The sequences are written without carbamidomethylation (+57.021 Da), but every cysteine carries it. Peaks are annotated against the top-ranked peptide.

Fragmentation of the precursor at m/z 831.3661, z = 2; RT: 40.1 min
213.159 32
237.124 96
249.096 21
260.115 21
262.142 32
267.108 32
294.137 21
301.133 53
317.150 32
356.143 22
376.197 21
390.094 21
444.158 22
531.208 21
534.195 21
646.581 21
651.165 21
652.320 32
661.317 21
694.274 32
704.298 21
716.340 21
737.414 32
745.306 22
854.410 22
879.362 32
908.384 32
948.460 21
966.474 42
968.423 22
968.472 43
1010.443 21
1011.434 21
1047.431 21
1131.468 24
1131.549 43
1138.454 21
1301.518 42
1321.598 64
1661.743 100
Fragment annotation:
237.124,a(2)+
1301.518,b(11)+
879.362,b(7)+
262.142,y(2)+
652.320,y(6)+
694.274,b(5)+
854.410,y(8)+
531.208,b(4)+
1138.454,b(10)+
Sequence: TYEHYNAMGAYVDK
Posterior probability: 99%
Precursor mass error: -0.9 ppm
Explained intensity: 26%
Neutral mass: 1660.718 Da
Residues the ladder does not order: T1-H4, G9-A10, D13-K14

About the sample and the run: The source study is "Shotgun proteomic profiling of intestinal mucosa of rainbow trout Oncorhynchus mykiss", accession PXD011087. The sample under study is from Oncorhynchus mykiss. Experimental condition: material: posterior intestinal mucosa; treatment: Yersinia ruckeri biotype 1 (CSF007-82) bath exposure; time: 3 days post exposure; extract: FASP tryptic digest. The digestion used trypsin. The peptides were measured on TripleTOF 5600.